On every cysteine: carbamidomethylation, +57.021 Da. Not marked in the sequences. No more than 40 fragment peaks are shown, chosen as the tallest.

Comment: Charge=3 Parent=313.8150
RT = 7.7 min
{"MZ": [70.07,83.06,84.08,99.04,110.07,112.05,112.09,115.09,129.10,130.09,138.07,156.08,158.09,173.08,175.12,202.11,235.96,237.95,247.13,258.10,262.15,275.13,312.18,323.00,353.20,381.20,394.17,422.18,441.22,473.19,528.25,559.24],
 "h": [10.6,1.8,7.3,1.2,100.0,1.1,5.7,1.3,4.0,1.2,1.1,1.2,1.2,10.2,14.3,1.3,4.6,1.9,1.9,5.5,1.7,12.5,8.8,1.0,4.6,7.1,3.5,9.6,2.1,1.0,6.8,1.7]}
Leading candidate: HHHSEHR
Certainty: 99%
PTMs: none
Monoisotopic mass: 938.4219 Da
Error: +1.3 ppm
Explained intensity: 66%
Cleavages seen: 5 of 6
Stretches of unproven order: none
Identified fragments: {"immonium H": 110.07, "immonium R-NH3": 112.09, "b2²⁺": 138.07, "y1-NH3": 158.09, "y1": 175.12, "a2": 247.13, "b2": 275.13, "y2": 312.18, "b3-H2O": 394.17, "y3": 441.22, "y4": 528.25}

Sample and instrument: The sample analysed here came from Homo sapiens. Sample details: material: cell line; strain: OVKATE. The protease used was trypsin. The data were collected using HCD fragmentation.